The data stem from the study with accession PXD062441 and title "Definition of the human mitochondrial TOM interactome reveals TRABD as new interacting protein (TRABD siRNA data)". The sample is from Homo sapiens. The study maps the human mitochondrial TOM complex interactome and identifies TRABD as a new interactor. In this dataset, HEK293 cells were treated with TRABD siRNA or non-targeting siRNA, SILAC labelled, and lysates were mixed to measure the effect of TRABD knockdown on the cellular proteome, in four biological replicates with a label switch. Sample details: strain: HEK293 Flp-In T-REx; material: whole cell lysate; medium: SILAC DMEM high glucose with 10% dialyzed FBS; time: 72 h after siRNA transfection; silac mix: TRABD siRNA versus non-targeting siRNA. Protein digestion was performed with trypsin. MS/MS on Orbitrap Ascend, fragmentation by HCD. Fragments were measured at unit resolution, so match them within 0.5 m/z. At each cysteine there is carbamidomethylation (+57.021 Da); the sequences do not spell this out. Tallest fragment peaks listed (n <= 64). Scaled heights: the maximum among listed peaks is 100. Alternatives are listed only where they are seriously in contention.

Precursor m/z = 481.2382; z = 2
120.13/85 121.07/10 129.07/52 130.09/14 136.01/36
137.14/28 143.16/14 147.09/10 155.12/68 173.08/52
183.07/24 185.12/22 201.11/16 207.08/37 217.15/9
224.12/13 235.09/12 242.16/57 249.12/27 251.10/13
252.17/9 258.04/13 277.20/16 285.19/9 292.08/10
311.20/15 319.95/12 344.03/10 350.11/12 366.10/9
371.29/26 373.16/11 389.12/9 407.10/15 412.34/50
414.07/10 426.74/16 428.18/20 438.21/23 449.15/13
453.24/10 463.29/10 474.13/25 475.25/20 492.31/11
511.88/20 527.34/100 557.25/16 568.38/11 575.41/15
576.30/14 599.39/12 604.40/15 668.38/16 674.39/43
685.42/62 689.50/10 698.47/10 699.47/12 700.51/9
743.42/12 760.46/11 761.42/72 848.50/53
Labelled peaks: 155.12 = y1 | 242.16 = y2 | 412.34 = y4 | 207.08 = y4^2 | 527.34 = y5 | 674.39 = y6 | 761.42 = y7 | 201.11 = b2 | 743.42 = y7-18 | 183.07 = b2-18 | 173.08 = a2 | 120.13 = imm F
Assignment: EASFDGISK[+8.0142], probability 99%
Matched intensity: 41% | Backbone bonds with an ion: 6 of 8 | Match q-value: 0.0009 | Protein's organism: Homo sapiens | Residues whose order the peaks leave open: E1-A2, G6-I7